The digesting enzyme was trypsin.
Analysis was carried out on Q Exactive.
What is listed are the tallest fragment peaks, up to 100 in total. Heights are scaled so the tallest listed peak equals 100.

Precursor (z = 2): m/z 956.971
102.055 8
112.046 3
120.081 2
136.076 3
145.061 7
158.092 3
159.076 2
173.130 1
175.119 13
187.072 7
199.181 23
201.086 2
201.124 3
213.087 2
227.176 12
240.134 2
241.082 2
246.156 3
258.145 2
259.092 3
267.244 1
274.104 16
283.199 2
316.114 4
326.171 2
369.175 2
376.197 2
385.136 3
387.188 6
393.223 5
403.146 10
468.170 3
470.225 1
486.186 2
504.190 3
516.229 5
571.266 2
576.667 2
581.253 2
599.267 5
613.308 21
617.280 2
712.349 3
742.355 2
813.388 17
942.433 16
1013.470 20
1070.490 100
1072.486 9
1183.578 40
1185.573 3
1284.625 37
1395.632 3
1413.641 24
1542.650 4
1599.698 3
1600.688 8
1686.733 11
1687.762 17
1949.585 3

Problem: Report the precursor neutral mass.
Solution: The m/z less the proton mass (1.00728), all multiplied by 2, is 1911.927 Da.

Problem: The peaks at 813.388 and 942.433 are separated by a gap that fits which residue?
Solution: Gap 129.045: glutamate (E), residue mass 129.043.

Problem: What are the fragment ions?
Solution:
175.119: y1
246.156: y2
393.223: y3
613.308: y5
742.355: y6
813.388: y7
942.433: y8
1013.470: y9
1070.490: y10
1183.578: y11
1284.625: y12
227.176: b2
158.092: y1-NH3
376.197: y3-NH3
712.349: b7-H2O
199.181: a2
145.061: internal SG
159.076: internal GE-CO
173.130: internal LS-CO
187.072: internal GE
201.086: internal AE
201.124: internal LS
240.134: internal LSG-H2O
241.082: internal EE-H2O
258.145: internal LSG
259.092: internal EE
274.104: internal SGE
316.114: internal GEE
387.188: internal LSGE
403.146: internal SGEE
102.055: immonium E
120.081: immonium F
136.076: immonium Y

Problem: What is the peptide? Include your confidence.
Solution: {"ILSGEETLGAEAEGYFAR": "high, 99%"}

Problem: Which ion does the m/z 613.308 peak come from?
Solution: The signal at m/z 613.308 corresponds to y5, namely the last 5 residues (GYFAR), charge 1+.

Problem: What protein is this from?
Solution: Betaine reductase complex component B subunitgamma (TPE_0062, S5ZRD6, Treponema pedis), residues 154 to 171.

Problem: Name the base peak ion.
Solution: Ion y10 is the peak at m/z 1070.490: the last 10 residues (GAEAEGYFAR), charge 1+.

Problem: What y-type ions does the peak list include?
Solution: y1, y2, y3, y5, y6, y7, y8, y9, y10, y11 and y12.